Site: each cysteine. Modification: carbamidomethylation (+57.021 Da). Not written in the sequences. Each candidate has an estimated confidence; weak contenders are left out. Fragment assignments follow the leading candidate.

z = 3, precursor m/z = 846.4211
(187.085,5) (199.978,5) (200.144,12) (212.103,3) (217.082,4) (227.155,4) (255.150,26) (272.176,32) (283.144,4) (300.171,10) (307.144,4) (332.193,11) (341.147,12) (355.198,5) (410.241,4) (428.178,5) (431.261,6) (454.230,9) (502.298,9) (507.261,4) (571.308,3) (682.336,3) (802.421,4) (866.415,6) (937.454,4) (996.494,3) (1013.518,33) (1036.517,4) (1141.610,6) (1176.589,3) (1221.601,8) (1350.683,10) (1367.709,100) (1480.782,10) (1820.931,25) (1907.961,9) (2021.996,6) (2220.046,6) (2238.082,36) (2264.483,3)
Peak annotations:
m/z 1367.71: y12
m/z 2238.08: y20
m/z 1013.52: y9
m/z 272.18: a2
m/z 1820.93: y16
m/z 341.15: PNE internal
m/z 332.19: y3
m/z 1350.68: y12-NH3
m/z 300.17: b2
m/z 1480.78: y13
m/z 502.30: y5
m/z 1907.96: y17
m/z 454.23: PNEL internal
m/z 2022.00: y18
m/z 431.26: y4
m/z 1141.61: y10
m/z 428.18: ENSP internal
m/z 355.20: PEK internal
m/z 217.08: SE internal
m/z 802.42: y7
m/z 507.26: y9++
m/z 571.31: y10++
m/z 996.49: y9-NH3
m/z 682.34: PNHYAV internal
m/z 212.10: PN internal
Sequence: WLSENSPNELPEKPNHYAVGQK [0.99]
Modified residues: none
Monoisotopic mass: 2536.2347 Da
Precursor error: +2.7 ppm
Bond coverage: 12 of 21
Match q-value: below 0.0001
Protein match: DNA topoisomerase 1 (topA, A0AAE6ISX4)

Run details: Sample conditions: organism: Treponema phagedenis; material: cell pellet. The protein sample was treated with trypsin for digestion. Source instrument: Q Exactive.